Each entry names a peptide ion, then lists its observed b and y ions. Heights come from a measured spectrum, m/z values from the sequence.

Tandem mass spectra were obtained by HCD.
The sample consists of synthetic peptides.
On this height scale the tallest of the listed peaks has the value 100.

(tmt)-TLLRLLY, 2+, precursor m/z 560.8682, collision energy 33
- 182.081 28 y(1)
- 295.165 26 y(2)
- 331.218 23 b(1)
- 357.247 89 b(4)++
- 413.789 32 b(5)++
- 444.302 33 b(2)
- 470.331 100 b(6)++
- 557.386 24 b(3)
- 564.350 5 y(4)
- 677.434 8 y(5)
- 790.519 22 y(6)

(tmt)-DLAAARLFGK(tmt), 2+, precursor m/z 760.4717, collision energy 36
- 345.197 17 b(1)
- 376.276 9 y(1)
- 414.250 1 b(6)++
- 425.279 1 y(5)++
- 433.297 9 y(2)
- 458.281 7 b(2)
- 460.798 1 y(6)++
- 496.316 2 y(7)++
- 529.318 9 b(3)
- 531.835 3 y(8)++
- 572.837 1 b(9)++
- 580.366 10 y(3)
- 588.377 100 y(9)++
- 600.355 10 b(4)
- 671.393 4 b(5)
- 693.450 11 y(4)
- 827.494 5 b(6)
- 849.551 1 y(5)
- 920.588 2 y(6)
- 940.578 1 b(7)
- 991.625 4 y(7)
- 1062.662 7 y(8)
- 1087.646 1 b(8)
- 1144.668 3 b(9)
- 1175.746 12 y(9)

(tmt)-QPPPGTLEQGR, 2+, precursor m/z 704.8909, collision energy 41
- 175.119 15 y(1)
- 232.140 4 y(2)
- 358.229 100 b(1)
- 360.199 26 y(3)
- 429.227 19 y(8)++
- 455.282 10 b(2)
- 477.754 37 y(9)++
- 489.242 6 y(4)
- 526.280 5 y(10)++
- 602.326 7 y(5)
- 703.373 5 y(6)
- 706.409 3 b(5)
- 760.395 14 y(7)
- 807.456 6 b(6)
- 857.448 52 y(8)
- 954.500 33 y(9)
- 1049.583 1 b(8)
- 1051.553 98 y(10)

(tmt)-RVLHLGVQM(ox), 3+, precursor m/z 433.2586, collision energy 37
- 166.053 22 y(1)
- 193.639 1 b(1)++
- 299.716 2 b(3)++
- 368.245 53 b(4)++
- 386.271 4 b(1)
- 424.787 18 b(5)++
- 453.298 100 b(6)++
- 485.340 1 b(2)
- 502.832 12 b(7)++
- 566.861 3 b(8)++
- 598.424 6 b(3)
- 735.483 12 b(4)
- 848.567 1 b(5)
- 905.588 6 b(6)

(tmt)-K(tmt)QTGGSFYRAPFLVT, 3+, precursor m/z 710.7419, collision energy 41
- 120.066 21 y(1)
- 219.134 18 y(2)
- 294.218 29 b(1)++
- 358.247 22 b(2)++
- 408.771 21 b(3)++
- 437.282 11 b(4)++
- 465.792 18 b(5)++
- 509.308 47 b(6)++
- 576.339 7 y(5)
- 582.843 100 b(7)++
- 587.428 16 b(1)
- 647.376 3 y(6)
- 664.374 42 b(8)++
- 715.487 5 b(2)
- 742.425 17 b(9)++
- 777.943 3 b(10)++
- 803.477 3 y(7)
- 826.470 7 b(11)++
- 900.004 29 b(12)++
- 956.546 13 b(13)++
- 966.541 7 y(8)
- 1017.609 4 b(6)
- 1113.609 3 y(9)
- 1164.678 4 b(7)
- 1200.641 3 y(10)
- 1257.663 4 y(11)
- 1314.684 11 y(12)
- 1327.741 3 b(8)
- 1415.732 5 y(13)
- 1543.790 5 y(14)

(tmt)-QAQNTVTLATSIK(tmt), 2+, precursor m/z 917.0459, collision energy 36
- 358.229 75 b(1)
- 376.276 100 y(1)
- 429.266 45 b(2)
- 489.360 23 y(2)
- 557.324 38 b(3)
- 576.392 38 y(3)
- 671.367 40 b(4)
- 677.440 36 y(4)
- 748.477 40 y(5)
- 772.415 45 b(5)
- 861.561 20 y(6)
- 871.484 35 b(6)
- 962.608 36 y(7)
- 972.531 40 b(7)
- 1061.677 13 y(8)
- 1085.615 19 b(8)
- 1156.652 19 b(9)
- 1162.724 8 y(9)
- 1257.700 8 b(10)
- 1276.767 8 y(10)
- 1344.732 4 b(11)
- 1404.826 5 y(11)
- 1457.816 3 b(12)
- 1475.863 7 y(12)

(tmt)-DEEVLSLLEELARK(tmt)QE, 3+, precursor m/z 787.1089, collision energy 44
- 345.197 41 b(1)
- 474.240 29 b(2)
- 487.303 16 y(6)++
- 551.825 10 y(7)++
- 603.282 100 b(3)
- 616.346 7 y(8)++
- 633.377 19 y(3)
- 702.351 68 b(4)
- 729.430 7 y(10)++
- 815.435 31 b(5)
- 879.022 8 y(13)++
- 902.467 47 b(6)
- 973.599 9 y(6)
- 1015.551 13 b(7)
- 1102.642 25 y(7)
- 1128.635 8 b(8)
- 1231.684 7 y(8)
- 1344.768 7 y(9)
- 1544.885 11 y(11)

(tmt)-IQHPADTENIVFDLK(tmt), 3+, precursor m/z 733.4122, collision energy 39
- 304.690 22 b(3)++
- 343.254 23 b(1)
- 353.216 8 b(4)++
- 376.276 40 y(1)
- 388.734 20 b(5)++
- 446.248 48 b(6)++
- 471.313 72 b(2)
- 489.360 59 y(2)
- 496.772 13 b(7)++
- 561.293 18 b(8)++
- 604.387 20 y(3)
- 608.372 100 b(3)
- 618.315 25 b(9)++
- 674.857 2 b(10)++
- 751.455 37 y(4)
- 776.462 5 b(5)
- 850.524 22 y(5)
- 891.489 9 b(6)
- 963.608 2 y(6)
- 1121.579 3 b(8)
- 1235.622 6 b(9)
- 1307.741 2 y(9)

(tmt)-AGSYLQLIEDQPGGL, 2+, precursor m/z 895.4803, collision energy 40
- 132.102 9 y(1)
- 189.123 5 y(2)
- 246.145 14 y(3)
- 301.207 11 b(1)
- 343.198 66 y(4)
- 358.229 8 b(2)
- 445.261 28 b(3)
- 471.256 1 y(5)
- 608.324 72 b(4)
- 721.408 49 b(5)
- 849.467 100 b(6)
- 962.551 32 b(7)
- 1075.635 6 b(8)
- 1204.677 2 b(9)
- 1319.704 6 b(10)